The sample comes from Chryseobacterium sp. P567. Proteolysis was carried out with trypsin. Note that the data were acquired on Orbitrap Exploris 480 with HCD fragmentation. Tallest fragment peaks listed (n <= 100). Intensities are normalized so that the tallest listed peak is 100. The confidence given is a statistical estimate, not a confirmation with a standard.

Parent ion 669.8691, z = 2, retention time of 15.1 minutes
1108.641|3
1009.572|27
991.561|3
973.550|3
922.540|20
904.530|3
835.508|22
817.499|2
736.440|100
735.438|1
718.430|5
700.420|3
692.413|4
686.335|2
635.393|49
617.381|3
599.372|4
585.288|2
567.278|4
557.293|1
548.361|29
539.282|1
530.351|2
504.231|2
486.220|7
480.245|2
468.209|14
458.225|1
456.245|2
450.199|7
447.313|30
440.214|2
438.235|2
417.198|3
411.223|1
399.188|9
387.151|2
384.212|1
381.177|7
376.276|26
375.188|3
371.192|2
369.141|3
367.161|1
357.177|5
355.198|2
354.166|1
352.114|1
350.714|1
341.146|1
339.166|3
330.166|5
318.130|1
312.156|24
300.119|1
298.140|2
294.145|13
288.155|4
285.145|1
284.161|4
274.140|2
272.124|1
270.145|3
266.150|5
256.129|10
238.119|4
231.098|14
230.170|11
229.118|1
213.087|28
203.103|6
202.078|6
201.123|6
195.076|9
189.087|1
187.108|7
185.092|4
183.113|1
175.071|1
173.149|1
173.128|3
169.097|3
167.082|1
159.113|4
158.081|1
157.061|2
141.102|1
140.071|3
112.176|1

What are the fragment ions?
{"int(SS-H2O)": 157.061, "int(VS-CO)": 159.113, "int(VS-H2O)": 169.097, "int(TV-CO)": 173.128, "int(SS)": 175.071, "int(TV-H2O)": 183.113, "int(VS)": 187.108, "int(TS)": 189.087, "int(TV)": 201.123, "a2": 203.103, "b2-H2O": 213.087, "tag ion": 230.170, "b2": 231.098, "int(VSS-H2O)": 256.129, "int(TVS-H2O)": 270.145, "int(VSS)": 274.140, "int(TVS)": 288.155, "b3-H2O": 312.156, "b3": 330.166, "int(TVSS)": 375.188, "y1": 376.276, "b4-H2O": 399.188, "b4": 417.198, "y2": 447.313, "b5-H2O": 486.220, "b5": 504.231, "y3-H2O": 530.351, "y3": 548.361, "b6-H2O": 585.288, "y4-H2O": 617.381, "y4": 635.393, "b7-H2O": 686.335, "y5-H2O": 718.430, "y5": 736.440, "y6-H2O": 817.499, "y6": 835.508, "y7-H2O": 904.530, "y7": 922.540, "y8-H2O": 991.561, "y8": 1009.572, "y9": 1108.641}

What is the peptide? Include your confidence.
ETVSSVTSTAK(tmt)
Assignment confidence: near certain, 99%

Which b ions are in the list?
b2, b3, b4 and b5.

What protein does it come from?
DUF937 domain-containing protein (EG352_21835, A0AAD1DWT8, Chryseobacterium indologenes), residues 178 to 188 (shared; other genes: 1).